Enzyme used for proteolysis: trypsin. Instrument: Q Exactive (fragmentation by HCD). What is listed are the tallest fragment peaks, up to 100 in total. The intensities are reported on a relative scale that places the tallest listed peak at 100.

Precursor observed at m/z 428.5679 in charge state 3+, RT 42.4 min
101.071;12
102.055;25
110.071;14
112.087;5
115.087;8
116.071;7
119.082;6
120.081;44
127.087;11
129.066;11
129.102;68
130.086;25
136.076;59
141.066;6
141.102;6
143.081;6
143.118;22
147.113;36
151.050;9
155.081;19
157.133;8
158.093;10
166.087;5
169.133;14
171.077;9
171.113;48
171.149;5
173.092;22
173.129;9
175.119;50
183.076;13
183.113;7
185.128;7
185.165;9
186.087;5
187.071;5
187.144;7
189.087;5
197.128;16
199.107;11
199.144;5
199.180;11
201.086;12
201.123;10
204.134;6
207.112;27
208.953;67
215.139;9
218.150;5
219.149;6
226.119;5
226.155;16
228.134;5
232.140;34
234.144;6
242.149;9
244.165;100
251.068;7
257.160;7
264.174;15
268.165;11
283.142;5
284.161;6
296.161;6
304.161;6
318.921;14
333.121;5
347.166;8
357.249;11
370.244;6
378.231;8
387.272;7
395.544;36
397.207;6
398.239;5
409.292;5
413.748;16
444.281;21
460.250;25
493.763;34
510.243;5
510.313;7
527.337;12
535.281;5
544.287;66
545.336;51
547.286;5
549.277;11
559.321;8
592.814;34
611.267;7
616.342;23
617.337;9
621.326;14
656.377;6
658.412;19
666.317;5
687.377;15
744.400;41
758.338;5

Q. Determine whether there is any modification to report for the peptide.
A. Yes, it carries carbamidomethylation on C4.

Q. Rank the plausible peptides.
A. {"VPTC(+57.02)AVEPVRR": "99%"}

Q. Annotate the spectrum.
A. 175.119 y1+ +R | 527.337 y4+ +PVR | 264.174 y4++ | 656.377 y5+ +E | 378.231 y6++ +V | 413.748 y7++ +A | 493.763 y8++ +C(+57.02) | 544.287 y9++ +T | 592.814 y10++ +P | 395.544 y10+++ | 197.128 b2+ +VP | 158.093 y1-NH3+ | 510.313 y4-NH3+ | 535.281 y9-H2O++ | 169.133 a2+ | 102.055 Imm-E | 112.087 Imm-R-NH3